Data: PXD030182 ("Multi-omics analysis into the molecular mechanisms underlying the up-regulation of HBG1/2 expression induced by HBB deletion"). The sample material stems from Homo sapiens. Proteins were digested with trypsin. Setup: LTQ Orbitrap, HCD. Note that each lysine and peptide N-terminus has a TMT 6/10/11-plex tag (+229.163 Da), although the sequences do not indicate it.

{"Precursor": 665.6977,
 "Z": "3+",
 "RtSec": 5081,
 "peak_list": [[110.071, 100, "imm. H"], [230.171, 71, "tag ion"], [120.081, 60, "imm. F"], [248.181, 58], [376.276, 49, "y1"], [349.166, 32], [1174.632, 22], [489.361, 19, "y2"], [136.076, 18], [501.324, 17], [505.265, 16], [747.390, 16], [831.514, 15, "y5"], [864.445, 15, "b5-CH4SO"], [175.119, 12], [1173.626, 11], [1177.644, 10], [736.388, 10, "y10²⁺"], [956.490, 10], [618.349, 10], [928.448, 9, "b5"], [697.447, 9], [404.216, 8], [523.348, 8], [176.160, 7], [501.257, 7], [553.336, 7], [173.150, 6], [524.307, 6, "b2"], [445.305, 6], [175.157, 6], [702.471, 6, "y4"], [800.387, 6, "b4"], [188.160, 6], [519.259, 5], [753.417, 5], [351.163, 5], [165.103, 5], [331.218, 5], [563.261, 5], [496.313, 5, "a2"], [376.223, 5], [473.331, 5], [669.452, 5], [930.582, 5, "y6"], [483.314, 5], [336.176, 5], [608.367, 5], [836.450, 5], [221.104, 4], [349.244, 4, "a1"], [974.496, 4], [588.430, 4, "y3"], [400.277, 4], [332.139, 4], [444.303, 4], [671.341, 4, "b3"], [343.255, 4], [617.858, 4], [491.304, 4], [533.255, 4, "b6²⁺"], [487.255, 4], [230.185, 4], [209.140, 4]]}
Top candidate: FFM(ox)EQHVENVLK - 50%; alternatively FFM(ox)EQHVENVIK - 50%
These differ only by I and L, which have the same mass.